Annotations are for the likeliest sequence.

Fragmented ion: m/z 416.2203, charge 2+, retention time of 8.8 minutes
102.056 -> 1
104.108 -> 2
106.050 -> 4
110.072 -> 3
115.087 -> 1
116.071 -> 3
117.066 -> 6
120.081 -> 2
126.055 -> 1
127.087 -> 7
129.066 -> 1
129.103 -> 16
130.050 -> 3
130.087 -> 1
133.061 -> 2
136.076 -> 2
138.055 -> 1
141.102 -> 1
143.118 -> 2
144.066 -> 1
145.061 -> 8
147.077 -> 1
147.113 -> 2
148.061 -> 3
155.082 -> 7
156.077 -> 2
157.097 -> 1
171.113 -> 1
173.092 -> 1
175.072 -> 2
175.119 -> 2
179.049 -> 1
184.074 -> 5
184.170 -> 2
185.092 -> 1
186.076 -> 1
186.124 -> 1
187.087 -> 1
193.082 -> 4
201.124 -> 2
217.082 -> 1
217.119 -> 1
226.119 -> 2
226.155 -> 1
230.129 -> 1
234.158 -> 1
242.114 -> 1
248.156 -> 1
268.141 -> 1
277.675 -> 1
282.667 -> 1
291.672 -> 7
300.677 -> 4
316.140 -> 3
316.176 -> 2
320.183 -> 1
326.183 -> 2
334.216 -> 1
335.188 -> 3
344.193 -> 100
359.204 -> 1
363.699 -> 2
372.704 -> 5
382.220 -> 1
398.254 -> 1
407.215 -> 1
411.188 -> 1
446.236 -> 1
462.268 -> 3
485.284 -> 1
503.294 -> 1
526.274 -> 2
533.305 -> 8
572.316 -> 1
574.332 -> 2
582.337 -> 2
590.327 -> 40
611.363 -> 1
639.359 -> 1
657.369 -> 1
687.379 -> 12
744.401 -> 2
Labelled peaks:
  106.050 y1
  193.082 y2
  462.268 y4
  533.305 y5
  590.327 y6
  687.379 y7
  344.193 y7++
  744.401 y8
  372.704 y8++
  145.061 b2
  242.114 b3
  526.274 b6
  639.359 b7
  320.183 b7++
  363.699 b8++
  175.072 y2-H2O
  572.316 y6-H2O
  335.188 y7-H2O++
  117.066 a2
  611.363 a7
  407.215 precursor-H2O++
  127.087 internal-GP-CO
  129.066 internal-GA
  155.082 internal-GP
  201.124 internal-IS
  226.119 internal-PGA
  382.220 internal-PGAR
  398.254 internal-GARI
  582.337 internal-PGARIS
Match: SGPGARISS (0.99)
Modified residues: none | Formula: C33H58N12O13 | Error: +1.7 ppm | Backbone bonds with an ion: 8 of 8 | Protein match: Keratin, type II cytoskeletal 8 (Krt8, P11679) | Position in protein: 27-35 | Protein's organism: Mus musculus | Precursor neutral mass: 830.426 Da

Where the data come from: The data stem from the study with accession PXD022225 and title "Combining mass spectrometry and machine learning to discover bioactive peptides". The sample originates from Mus musculus. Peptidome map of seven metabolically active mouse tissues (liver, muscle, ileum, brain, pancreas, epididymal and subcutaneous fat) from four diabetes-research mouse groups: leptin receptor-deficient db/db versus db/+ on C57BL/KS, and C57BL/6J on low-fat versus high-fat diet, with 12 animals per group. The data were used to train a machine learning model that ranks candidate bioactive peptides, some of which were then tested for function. Digestion: none; peptides measured without protease treatment. Fragment ions were generated by HCD.